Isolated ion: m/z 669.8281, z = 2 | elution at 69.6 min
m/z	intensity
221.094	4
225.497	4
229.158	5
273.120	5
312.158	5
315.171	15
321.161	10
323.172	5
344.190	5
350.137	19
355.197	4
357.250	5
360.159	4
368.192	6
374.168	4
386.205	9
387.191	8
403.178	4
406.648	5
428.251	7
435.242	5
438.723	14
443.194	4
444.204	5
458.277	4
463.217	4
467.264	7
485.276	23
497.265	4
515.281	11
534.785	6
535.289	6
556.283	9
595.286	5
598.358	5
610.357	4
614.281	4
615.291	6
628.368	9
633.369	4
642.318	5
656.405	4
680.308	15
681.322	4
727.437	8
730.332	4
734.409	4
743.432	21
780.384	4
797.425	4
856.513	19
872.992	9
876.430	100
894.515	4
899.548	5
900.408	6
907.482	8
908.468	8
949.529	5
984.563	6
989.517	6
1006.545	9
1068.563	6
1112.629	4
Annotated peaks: {"321.161": "y2 +C[Propionamide]K", "680.308": "y5 +DML", "876.430": "y7 +PV", "438.723": "y7++", "989.517": "y8 +I", "221.094": "b2 +GY", "350.137": "b3 +E", "463.217": "b4 +I", "312.158": "internal PVD", "360.159": "internal DML", "443.194": "internal PVDM", "556.283": "internal PVDML", "730.332": "internal PVDMLC[Propionamide]"}
Candidates:
- GYEIPVDMLC[Propionamide]K (prob. 98%)
Calculated mass: 1337.6359 Da; Mass error: +4.3 ppm; Protein match: Proteasome subunit alpha type-6 (PSMA6, P60900); Precursor neutral mass: 1337.642 Da; Termini: one end was not made by the enzyme

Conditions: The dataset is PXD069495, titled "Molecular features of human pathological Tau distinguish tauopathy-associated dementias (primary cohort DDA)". The sample under study is from Homo sapiens. Conditions of this sample: material: cerebral cortex; clinical group: Alzheimer disease; extract: sarkosyl-insoluble fraction. The proteins had been digested by trypsin. Mass spectrometer used: timsTOF Pro.